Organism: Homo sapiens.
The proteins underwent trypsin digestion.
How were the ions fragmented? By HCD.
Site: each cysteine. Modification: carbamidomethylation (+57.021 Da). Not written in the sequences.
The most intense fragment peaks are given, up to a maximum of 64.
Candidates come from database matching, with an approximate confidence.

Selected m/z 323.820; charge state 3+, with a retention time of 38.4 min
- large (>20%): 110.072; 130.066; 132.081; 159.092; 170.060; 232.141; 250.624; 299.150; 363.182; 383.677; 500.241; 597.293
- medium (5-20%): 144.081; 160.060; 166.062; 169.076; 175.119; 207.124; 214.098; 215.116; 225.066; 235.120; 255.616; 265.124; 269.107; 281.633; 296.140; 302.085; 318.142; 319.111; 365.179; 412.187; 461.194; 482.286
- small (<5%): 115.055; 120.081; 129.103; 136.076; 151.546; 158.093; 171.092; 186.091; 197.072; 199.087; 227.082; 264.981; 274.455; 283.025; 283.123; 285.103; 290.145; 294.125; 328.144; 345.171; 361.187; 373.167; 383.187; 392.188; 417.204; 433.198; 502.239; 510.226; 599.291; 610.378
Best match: WWPHMGR [very high]
Mods: none; Backbone bonds with an ion: 6 of 6; Source protein: Glutamate receptor ionotropic, delta-1 (GRID1, Q9ULK0); Location: 804-810; Order not shown by the fragments: none
Marked peaks: immonium H (110.072); y1-NH3 (158.093); immonium W (159.092); y1 (175.119); int(PH-CO) (207.124); y2-NH3 (215.116); y2 (232.141); int(PH) (235.120); y4++ (250.624); int(HM) (269.107); y5++ (299.150); a2 (345.171); y3 (363.182); b2 (373.167); y6-NH3++ (383.677); y6++ (392.188); y4 (500.241); y5 (597.293)